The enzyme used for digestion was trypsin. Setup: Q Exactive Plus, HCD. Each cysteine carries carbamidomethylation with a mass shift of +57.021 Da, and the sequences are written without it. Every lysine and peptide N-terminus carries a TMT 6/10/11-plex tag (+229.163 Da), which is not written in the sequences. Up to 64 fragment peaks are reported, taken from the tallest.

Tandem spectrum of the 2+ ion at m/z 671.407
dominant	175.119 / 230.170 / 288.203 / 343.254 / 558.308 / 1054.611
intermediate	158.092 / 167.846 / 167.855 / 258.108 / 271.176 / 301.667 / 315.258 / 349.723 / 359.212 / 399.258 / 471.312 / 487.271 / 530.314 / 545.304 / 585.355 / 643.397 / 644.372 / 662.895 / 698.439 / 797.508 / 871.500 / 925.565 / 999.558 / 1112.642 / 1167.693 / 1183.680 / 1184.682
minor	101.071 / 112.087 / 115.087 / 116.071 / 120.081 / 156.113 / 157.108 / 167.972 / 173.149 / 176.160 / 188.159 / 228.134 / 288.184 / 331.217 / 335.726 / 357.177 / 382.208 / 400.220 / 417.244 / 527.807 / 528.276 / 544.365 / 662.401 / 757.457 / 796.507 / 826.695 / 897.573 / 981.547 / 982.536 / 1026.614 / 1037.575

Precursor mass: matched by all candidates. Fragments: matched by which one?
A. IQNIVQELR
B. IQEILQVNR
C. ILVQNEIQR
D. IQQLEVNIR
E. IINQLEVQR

Candidate A. b and y ions matched in the spectrum: 16 for A, 6 for B, 6 for C, 8 for D and 6 for E.

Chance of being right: 99%
Ions assigned:
y(1) 175.12
y(2) 288.20
y(3) 417.24
y(4) 545.30
y(5) 644.37
y(6) 757.46
y(7) 871.50
y(8) 999.56
b(1) 343.25
b(2) 471.31
b(3) 585.36
b(4) 698.44
b(5) 797.51
b(6) 925.57
b(7) 1054.61
b(8) 1167.69
y(1)-H2O 157.11
y(1)-NH3 158.09
y(2)-NH3 271.18
y(3)-NH3 400.22
y(4)-NH3 528.28
y(8)-H2O 981.55
y(8)-NH3 982.54
b(7)-NH3 1037.58
a(1) 315.26
a(6) 897.57
a(7) 1026.61
precursor-H2O^2+ 662.40
precursor-NH3^2+ 662.90
int. NI 228.13
int. QE 258.11
int. VQE 357.18
imm. Q 101.07
imm. R-NH3 112.09
intact tag 230.17